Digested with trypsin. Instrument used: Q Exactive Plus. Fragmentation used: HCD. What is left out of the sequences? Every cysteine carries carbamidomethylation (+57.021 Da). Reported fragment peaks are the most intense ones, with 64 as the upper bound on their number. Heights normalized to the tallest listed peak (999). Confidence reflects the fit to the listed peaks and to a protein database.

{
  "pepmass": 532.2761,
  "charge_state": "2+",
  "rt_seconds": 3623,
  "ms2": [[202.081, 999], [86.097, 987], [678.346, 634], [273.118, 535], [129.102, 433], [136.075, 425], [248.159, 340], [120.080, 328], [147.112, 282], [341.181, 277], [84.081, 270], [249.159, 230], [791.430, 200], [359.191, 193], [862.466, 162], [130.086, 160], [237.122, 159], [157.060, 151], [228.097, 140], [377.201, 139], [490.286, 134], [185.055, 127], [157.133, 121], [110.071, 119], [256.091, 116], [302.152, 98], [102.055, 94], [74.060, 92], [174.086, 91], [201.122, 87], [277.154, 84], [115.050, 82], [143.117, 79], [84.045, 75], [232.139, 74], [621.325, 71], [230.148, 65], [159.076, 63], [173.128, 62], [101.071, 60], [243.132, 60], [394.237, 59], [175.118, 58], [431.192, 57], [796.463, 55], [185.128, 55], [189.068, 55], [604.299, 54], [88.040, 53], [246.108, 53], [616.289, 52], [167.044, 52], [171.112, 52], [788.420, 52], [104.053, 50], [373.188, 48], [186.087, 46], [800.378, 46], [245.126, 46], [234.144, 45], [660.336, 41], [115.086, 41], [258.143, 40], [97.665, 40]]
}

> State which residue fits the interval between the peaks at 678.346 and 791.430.
Difference 113.084, in line with leucine or isoleucine (L/I) (residue mass 113.084).

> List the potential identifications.
SNALGMIETK, very high

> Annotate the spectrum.
- immonium T, 74.06
- immonium E-H2O, 84.05
- immonium K-NH3, 84.08
- immonium L/I, 86.10
- immonium E, 102.06
- immonium M, 104.05
- y1-H2O, 129.10
- y1-NH3, 130.09
- int(LG-CO), 143.12
- y1, 147.11
- int(AL-CO), 157.13
- int(LG), 171.11
- a2, 174.09
- b2-NH3, 185.06
- int(AL), 185.13
- int(NA), 186.09
- int(GM), 189.07
- b2, 202.08
- y2-H2O, 230.15
- int(IE), 243.13
- a3, 245.13
- y2, 248.16
- b3-NH3, 256.09
- b3, 273.12
- int(LGM), 302.15
- y3-H2O, 359.19
- int(ALGM), 373.19
- y3, 377.20
- int(GMIE), 431.19
- y4, 490.29
- y5-NH3, 604.30
- y5, 621.33
- y6-H2O, 660.34
- y6, 678.35
- y7, 791.43
- y8, 862.47

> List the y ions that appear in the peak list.
y1, y2, y3, y4, y5, y6, y7 and y8.

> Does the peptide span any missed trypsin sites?
No.

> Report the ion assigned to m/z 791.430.
The ion at m/z 791.430 is y7, corresponding to the last 7 residues (LGMIETK), charge 1+.